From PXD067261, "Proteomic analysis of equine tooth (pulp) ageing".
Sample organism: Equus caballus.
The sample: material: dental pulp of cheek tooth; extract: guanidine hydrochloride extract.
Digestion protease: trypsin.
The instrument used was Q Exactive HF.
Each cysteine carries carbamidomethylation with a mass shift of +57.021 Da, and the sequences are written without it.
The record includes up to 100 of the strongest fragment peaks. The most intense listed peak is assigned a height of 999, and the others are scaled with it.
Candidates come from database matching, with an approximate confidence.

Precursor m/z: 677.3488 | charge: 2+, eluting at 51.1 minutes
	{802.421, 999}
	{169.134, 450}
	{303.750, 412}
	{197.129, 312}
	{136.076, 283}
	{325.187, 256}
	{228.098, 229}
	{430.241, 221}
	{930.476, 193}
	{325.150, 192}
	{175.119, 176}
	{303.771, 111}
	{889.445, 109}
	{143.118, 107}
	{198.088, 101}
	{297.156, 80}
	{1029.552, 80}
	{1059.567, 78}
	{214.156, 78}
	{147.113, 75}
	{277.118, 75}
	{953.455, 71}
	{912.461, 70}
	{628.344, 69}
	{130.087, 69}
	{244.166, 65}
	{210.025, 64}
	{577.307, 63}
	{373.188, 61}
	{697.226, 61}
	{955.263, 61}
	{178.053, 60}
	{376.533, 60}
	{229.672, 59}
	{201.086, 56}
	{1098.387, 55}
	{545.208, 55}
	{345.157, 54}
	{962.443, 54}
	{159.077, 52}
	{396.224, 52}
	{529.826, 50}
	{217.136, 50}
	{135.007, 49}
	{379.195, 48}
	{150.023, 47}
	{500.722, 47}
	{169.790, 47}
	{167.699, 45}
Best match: (ac)-ANPVQPQFPSAR
Estimated probability: 99%
Lower-ranked matches: none
Monoisotopic mass: 1352.6837 Da | Mass error: -0.5 ppm | Matched intensity: 42% | Bond coverage: 7 of 11 | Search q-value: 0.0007 | From protein: Trafficking regulator of GLUT4 (SLC2A4) 1/pseudo (TRARG1, A0A3Q2GUS7) | Protein positions: 2-13 | Taxon: Equus caballus | Neutral mass: 1352.683 Da
Peak assignments: 175.119 (y1), 430.241 (y4), 577.307 (y5), 802.421 (y7), 930.476 (y8), 1029.552 (y9), 228.098 (b2), 325.150 (b3), 912.461 (y8-H2O), 297.156 (a3), 325.187 (int PVQ), 373.188 (int PQF)